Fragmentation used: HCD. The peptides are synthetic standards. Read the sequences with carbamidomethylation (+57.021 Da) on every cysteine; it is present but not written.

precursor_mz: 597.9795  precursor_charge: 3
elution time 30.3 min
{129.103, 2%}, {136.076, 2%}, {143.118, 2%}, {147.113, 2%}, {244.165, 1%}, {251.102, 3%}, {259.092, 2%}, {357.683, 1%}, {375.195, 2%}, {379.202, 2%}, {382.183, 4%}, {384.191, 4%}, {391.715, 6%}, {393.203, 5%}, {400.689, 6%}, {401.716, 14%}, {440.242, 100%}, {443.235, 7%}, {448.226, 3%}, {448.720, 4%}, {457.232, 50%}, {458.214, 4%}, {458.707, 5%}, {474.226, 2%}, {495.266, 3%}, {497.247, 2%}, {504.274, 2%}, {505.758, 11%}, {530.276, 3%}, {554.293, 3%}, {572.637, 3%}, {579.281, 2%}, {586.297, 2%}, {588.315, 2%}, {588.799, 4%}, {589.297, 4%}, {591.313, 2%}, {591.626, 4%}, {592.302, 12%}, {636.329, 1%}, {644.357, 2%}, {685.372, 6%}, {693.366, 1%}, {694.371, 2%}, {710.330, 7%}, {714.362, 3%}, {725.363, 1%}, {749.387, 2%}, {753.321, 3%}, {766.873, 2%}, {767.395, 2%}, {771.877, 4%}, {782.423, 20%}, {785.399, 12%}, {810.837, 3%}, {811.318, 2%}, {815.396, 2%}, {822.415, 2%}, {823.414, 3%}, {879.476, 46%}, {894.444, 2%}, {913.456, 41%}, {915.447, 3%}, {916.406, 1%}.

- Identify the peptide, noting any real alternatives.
  MERIPSAQPPPACLPK
Chance of being right: 99%
Next best: none close

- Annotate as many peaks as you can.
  {"129.103": "y1-H2O", "147.113": "y1", "244.165": "y2", "357.683": "b6²⁺", "391.715": "y7²⁺", "393.203": "b7²⁺", "440.242": "y8²⁺", "448.226": "b8-H2O²⁺", "448.720": "b8-NH3²⁺", "457.232": "b8²⁺", "497.247": "b9-NH3²⁺", "504.274": "y9²⁺", "505.758": "b9²⁺", "530.276": "b4", "588.315": "y5", "592.302": "precursor-NH3³⁺", "685.372": "y6", "714.362": "b6", "782.423": "y7", "785.399": "b7", "823.414": "b15²⁺", "879.476": "y8", "913.456": "b8"}

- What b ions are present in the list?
  b4, b6, b7, b8, b9 and b15.